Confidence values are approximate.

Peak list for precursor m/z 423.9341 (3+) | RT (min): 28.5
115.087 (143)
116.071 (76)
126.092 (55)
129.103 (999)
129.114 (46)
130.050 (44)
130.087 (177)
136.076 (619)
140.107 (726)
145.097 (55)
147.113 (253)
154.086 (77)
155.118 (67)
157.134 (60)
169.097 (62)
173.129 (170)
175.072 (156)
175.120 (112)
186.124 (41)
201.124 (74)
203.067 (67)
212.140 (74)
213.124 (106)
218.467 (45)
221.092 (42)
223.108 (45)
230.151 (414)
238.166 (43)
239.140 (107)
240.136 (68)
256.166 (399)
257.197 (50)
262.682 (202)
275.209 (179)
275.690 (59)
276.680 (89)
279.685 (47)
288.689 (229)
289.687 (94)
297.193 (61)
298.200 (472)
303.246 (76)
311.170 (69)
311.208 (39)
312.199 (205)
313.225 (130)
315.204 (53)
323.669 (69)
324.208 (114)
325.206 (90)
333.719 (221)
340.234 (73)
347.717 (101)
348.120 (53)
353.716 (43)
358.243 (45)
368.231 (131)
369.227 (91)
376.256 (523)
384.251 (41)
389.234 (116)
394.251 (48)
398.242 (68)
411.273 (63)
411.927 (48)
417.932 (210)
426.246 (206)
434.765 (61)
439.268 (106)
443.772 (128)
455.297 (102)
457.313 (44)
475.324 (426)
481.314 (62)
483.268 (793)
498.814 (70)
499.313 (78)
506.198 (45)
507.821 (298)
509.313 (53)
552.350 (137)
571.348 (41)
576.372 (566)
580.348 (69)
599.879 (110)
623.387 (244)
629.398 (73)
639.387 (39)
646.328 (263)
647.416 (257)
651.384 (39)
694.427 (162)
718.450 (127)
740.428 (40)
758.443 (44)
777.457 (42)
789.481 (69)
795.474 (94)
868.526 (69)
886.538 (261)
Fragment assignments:
129.103 → y1-H2O
130.087 → y1-NH3
147.113 → y1
238.166 → y4++
257.197 → y2-H2O
275.209 → y2
313.225 → b3
358.243 → y3-H2O
376.256 → y3
389.234 → b8-H2O++
398.242 → b8++
417.932 → prec-H2O+++
434.765 → y8-H2O++
443.772 → y8++
457.313 → y4-H2O
475.324 → y4
599.879 → y11++
777.457 → b8-H2O
795.474 → b8
868.526 → y8-H2O
886.538 → y8
Possible sequences:
* AKLANPSIVTKK	95%
Mods: none
Molecular formula: C57H104N16O16
Precursor error: -0.9 ppm
Explained intensity: 27%
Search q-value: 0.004
From protein: DNA polymerase zeta catalytic subunit (REV3L, O60673)
Protein positions: 1179-1190
Order taken from the database: K2-L3, N5-I8

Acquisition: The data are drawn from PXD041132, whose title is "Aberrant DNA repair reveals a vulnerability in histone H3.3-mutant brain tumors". The analysed material came from Homo sapiens. Conditions of this sample: strain: U2OS; material: cells (histone gel bands from total extract). Enzymatic digestion was performed using trypsin. How were the spectra acquired? On Q Exactive HF, using HCD.